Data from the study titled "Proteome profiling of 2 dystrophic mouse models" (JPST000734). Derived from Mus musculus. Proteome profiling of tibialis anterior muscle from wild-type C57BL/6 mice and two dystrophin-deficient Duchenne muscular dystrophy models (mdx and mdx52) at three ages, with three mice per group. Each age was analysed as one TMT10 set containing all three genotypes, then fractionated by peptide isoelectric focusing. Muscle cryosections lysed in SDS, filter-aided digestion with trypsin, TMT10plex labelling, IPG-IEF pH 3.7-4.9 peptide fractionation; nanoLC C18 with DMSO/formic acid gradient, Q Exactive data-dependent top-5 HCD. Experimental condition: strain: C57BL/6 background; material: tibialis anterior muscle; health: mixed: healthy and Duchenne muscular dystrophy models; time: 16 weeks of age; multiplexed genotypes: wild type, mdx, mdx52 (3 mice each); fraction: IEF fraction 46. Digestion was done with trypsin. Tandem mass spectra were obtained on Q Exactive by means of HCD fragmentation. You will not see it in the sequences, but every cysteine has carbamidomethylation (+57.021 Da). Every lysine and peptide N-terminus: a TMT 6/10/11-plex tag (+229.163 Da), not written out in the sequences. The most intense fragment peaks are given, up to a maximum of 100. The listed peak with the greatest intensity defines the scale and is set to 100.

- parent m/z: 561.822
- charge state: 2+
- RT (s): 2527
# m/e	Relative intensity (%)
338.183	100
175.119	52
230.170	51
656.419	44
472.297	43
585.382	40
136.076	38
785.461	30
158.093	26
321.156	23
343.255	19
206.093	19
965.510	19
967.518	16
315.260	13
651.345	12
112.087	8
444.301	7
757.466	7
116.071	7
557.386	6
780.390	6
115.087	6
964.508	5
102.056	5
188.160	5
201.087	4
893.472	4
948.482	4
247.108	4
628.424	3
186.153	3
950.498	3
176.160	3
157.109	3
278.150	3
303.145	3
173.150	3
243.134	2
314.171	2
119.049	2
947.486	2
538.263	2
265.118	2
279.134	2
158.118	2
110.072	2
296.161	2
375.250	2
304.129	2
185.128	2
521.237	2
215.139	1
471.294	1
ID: LELAQ[+0.9840]YR [99%]
Modified residues: deamidation on Q5; Formula: C48[13C]4H84N11[15N]O15; Theoretical neutral mass: 1121.6284 Da; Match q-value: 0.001; Neutral mass: 1121.629 Da
Fragment annotation:
102.056,imm(E)
112.087,imm(R-NH3)
136.076,imm(Y)
157.109,y1-H2O
158.093,y1-NH3
175.119,y1
185.128,internal LA
201.087,internal AQ[+0.9840]
215.139,internal EL-CO
230.170,cleaved tag
243.134,internal EL
296.161,internal ELA-H2O
314.171,internal ELA
315.260,a1
321.156,y2-NH3
338.183,y2
343.255,b1
444.301,a2
472.297,b2
521.237,y4-NH3
538.263,y4
557.386,a3
585.382,b3
628.424,a4
651.345,y5
656.419,b4
757.466,a5
780.390,y6
785.461,b5